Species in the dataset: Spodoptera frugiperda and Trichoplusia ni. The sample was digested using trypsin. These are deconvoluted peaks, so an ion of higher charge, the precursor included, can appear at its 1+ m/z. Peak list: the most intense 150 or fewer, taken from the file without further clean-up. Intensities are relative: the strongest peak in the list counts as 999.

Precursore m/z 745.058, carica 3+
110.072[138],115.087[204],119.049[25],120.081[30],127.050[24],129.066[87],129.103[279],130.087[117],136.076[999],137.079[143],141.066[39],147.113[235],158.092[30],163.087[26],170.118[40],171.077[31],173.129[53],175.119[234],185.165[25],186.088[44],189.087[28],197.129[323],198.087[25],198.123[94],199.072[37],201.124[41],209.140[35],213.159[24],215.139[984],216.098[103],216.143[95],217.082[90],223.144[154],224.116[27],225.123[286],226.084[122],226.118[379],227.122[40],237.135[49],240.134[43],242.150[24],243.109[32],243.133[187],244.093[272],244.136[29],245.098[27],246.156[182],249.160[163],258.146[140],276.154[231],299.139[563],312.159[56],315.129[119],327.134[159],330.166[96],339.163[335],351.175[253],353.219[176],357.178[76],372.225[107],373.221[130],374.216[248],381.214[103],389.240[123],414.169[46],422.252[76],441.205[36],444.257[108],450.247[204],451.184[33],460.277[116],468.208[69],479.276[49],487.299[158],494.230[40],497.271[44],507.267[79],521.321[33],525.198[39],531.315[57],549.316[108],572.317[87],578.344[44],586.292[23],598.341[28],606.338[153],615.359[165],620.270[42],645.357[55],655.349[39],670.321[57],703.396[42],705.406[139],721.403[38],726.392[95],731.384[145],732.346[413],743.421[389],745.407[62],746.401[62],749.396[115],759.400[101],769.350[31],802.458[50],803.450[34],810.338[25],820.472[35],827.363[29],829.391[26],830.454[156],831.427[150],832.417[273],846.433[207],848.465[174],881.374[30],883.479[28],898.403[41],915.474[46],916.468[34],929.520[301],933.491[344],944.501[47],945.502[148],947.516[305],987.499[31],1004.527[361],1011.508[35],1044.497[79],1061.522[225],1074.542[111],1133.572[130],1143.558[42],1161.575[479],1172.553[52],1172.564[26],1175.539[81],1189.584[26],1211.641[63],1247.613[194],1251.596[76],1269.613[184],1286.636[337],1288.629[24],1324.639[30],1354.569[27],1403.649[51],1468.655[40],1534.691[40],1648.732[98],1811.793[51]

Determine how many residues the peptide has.
21 amino acid residues.

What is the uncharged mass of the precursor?
Applying (m/z − 1.00728) × 3 yields 2232.152 Da.

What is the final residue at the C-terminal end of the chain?
Lysine, written K.

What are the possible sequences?
ELGVVNHVVPQNTSNNAALEK
Probability: 99%
Lower-ranked matches: none in contention

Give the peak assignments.
147.113,y(1)
276.154,y(2)
389.240,y(3)
460.277,y(4)
531.315,y(5)
645.357,y(6)
759.400,y(7)
846.433,y(8)
1061.522,y(10)
1189.584,y(11)
1286.636,y(12)
243.133,b(2)
749.396,b(7)
848.465,b(8)
129.103,y(1)-H2O
130.087,y(1)-NH3
258.146,y(2)-H2O
1044.497,y(10)-NH3
1172.553,y(11)-NH3
586.292,y(11)-H2O(2+)
1269.613,y(12)-NH3
987.499,y(19)-NH3(2+)
225.123,b(2)-H2O
381.214,b(4)-H2O
731.384,b(7)-H2O
830.454,b(8)-H2O
929.520,b(9)-H2O
215.139,a(2)
721.403,a(7)
820.472,a(8)
351.175,internal-VNH
450.247,internal-VVNH
110.072,imm H
216.143,a(2) M+1
244.136,b(2) M+1

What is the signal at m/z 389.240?
The ion at m/z 389.240 is y(3), corresponding to the last 3 residues (LEK), charge 1+.